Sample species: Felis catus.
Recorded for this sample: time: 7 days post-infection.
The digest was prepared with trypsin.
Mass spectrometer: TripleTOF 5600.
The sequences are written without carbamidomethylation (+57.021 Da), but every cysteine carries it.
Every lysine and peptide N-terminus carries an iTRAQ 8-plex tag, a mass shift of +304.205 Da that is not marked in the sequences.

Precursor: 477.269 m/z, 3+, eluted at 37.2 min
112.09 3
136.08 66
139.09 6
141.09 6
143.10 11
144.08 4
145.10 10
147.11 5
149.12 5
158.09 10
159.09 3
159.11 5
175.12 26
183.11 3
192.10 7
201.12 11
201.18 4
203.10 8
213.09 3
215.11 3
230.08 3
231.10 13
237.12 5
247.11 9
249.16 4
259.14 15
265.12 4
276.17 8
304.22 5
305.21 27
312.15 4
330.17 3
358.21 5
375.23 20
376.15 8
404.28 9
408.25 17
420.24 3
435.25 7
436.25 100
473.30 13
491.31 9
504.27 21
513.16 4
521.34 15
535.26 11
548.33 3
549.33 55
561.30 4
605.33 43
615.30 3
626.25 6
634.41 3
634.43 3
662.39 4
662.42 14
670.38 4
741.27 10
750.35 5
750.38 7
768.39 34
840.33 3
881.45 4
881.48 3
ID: MLLYTEVTR
Probability correct: 0.99
Mods: only the fixed ones; Theoretical neutral mass: 1428.7953 Da; Bond coverage: 8 of 8; Source protein: Rab GDP dissociation inhibitor (GDI2, A0ABI7Y7N5); Residues: 90-98; Protein's organism: Felis catus
Marked peaks: 175.12 (y1), 276.17 (y2), 375.23 (y3), 504.27 (y4), 605.33 (y5), 768.39 (y6), 881.48 (y7), 436.25 (b1), 549.33 (b2), 662.42 (b3), 158.09 (y1-NH3), 259.14 (y2-NH3), 358.21 (y3-NH3), 750.38 (y6-H2O), 408.25 (a1), 521.34 (a2), 634.43 (a3), 183.11 (int VT-H2O), 201.12 (int VT), 203.10 (int TE-CO), 213.09 (int TE-H2O), 231.10 (int TE), 237.12 (int YT-CO), 247.11 (int YT-H2O), 265.12 (int YT), 312.15 (int TEV-H2O), 330.17 (int TEV), 112.09 (R-NH3 immonium), 136.08 (Y immonium), 305.21 (intact tag)